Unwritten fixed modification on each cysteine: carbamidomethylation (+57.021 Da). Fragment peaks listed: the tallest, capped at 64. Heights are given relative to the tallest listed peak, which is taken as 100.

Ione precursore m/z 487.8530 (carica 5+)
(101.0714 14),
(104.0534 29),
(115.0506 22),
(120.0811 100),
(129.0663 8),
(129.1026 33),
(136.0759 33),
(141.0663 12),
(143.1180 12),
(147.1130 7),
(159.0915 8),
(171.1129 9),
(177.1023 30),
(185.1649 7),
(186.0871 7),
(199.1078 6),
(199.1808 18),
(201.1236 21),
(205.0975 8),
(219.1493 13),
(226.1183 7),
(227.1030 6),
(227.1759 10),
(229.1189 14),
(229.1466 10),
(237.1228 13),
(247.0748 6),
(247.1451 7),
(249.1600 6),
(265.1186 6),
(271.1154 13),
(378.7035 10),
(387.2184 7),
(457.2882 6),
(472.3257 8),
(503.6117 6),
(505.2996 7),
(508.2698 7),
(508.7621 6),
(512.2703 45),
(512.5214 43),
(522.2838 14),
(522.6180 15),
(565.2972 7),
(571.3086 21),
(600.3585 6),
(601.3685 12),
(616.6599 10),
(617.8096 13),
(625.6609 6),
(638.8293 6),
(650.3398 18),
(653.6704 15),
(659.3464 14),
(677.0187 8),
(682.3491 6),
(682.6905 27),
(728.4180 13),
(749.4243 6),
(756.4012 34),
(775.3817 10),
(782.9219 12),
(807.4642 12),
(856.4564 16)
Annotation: 147.1130 = y1 +K, 457.2882 = y4 +GRP, 229.1466 = y4^2+, 659.3464 = y6 +SD, 756.4012 = y7 +P, 378.7035 = y7^2+, 565.2972 = y10^2+ +MNK, 638.8293 = y11^2+ +F, 682.3491 = y12^2+ +S, 775.3817 = y13^2+ +W, 616.6599 = y16^3+ +GLK, 650.3398 = y17^3+ +T, 682.6905 = y18^3+ +P, 115.0506 = b2 +GG, 186.0871 = b3 +A, 129.1026 = y1-H2O, 104.0534 = immonium M, 120.0811 = immonium F, 159.0915 = immonium W
Call: GGAGFPTGLKWSFMNKPSDGRPK
How sure: very high
Elemental formula: C110H167N31O30S
Error: +2.9 ppm
Share of listed intensity explained: 39%
Cleavages seen: 13 of 22
Protein match: NADH dehydrogenase [ubiquinone] flavoprotein 1, mitochondrial (NDUFV1, P49821)
Residues: 89-111
Protein's organism: Homo sapiens
Residues whose order the peaks leave open: G4-F5, G8-K10, M14-K16, S18-D19, G20-P22

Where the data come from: Source organism: Homo sapiens. The sample: extract: K-GG peptide immunoprecipitation; treatment: none. The protease here was trypsin. Fragment ions were generated by HCD.